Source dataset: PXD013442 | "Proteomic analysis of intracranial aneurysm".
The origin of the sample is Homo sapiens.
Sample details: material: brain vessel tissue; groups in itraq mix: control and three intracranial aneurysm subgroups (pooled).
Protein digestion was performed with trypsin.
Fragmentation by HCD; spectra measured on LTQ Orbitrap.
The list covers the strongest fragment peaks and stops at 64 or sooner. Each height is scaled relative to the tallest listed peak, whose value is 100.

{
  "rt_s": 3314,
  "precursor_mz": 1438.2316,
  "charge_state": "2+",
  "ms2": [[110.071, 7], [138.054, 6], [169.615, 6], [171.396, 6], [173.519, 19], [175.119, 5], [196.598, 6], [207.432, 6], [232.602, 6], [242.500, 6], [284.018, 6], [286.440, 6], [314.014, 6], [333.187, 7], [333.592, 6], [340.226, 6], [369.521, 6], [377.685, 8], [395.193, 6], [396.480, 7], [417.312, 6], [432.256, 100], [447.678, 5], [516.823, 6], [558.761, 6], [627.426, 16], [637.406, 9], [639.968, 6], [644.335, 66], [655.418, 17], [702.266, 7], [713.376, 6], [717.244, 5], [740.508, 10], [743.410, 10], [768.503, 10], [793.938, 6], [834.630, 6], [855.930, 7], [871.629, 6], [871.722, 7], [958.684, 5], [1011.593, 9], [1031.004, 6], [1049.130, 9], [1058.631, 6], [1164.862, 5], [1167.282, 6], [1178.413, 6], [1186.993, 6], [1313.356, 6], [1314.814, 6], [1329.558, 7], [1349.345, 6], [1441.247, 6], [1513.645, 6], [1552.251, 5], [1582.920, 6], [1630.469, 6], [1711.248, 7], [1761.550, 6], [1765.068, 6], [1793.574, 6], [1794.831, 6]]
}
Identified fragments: immonium H (110.071), y1 (175.119), y3 (333.187), b1 (417.312), y4 (432.256), a3 (627.426), b3-H2O (637.406), y6 (644.335), b3 (655.418), a4 (740.508), y7 (743.410), b4 (768.503), b6 (1011.593)
Call: [+144.1021]-K[+144.1021]THIQDNHDGTYTVAYVPDVTGR (prob. 90%)
Modified residues: an iTRAQ 4-plex tag on the N-terminus and an iTRAQ 4-plex tag on K1
Share of listed intensity explained: 46%
Bonds covered: 9 of 22
Source protein: Filamin-A (FLNA, P21333)
Species: Homo sapiens
Observed mass: 2874.449 Da